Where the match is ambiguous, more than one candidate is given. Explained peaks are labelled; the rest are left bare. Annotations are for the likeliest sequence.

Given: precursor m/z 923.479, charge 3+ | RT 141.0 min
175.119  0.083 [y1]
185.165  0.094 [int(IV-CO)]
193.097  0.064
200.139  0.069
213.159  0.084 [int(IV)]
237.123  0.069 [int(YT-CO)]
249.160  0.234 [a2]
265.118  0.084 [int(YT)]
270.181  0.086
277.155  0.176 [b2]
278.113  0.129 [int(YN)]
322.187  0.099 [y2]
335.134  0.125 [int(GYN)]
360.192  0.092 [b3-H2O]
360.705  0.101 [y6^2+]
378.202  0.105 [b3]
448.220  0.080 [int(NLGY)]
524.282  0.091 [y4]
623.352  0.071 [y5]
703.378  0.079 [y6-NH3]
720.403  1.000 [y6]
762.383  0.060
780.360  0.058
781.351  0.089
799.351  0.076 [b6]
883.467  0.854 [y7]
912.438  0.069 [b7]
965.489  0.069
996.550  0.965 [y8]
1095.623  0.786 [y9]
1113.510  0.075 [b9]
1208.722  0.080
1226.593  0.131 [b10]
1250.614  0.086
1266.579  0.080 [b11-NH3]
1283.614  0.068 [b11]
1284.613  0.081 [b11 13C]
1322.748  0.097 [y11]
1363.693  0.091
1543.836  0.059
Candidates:
  LYTYEELSNLGYNIVIYPVTTFR, probability 99%
Modified residues: none
Molecular formula: C131H194N28O38
Explained intensity: 88%
Protein match: Methylisocitrate lyase (B9G79_06765, A0A1Z3N732)
Precursor neutral mass: 2767.415 Da
Order not fixed by the main ion series: L1-Y2, Y4-E6, S8-N9, N13-I14

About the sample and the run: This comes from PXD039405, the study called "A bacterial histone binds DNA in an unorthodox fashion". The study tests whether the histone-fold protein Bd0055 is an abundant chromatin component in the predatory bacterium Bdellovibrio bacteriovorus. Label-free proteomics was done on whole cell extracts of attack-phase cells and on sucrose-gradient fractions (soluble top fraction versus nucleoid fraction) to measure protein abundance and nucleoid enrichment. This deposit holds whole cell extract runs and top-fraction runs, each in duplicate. Conditions of this sample: organism: Bdellovibrio bacteriovorus; material: cells; extract: whole cell extract; method: Q Exactive, HCD, 120 min gradient. The digestion used trypsin. MS2 fragmentation method: HCD.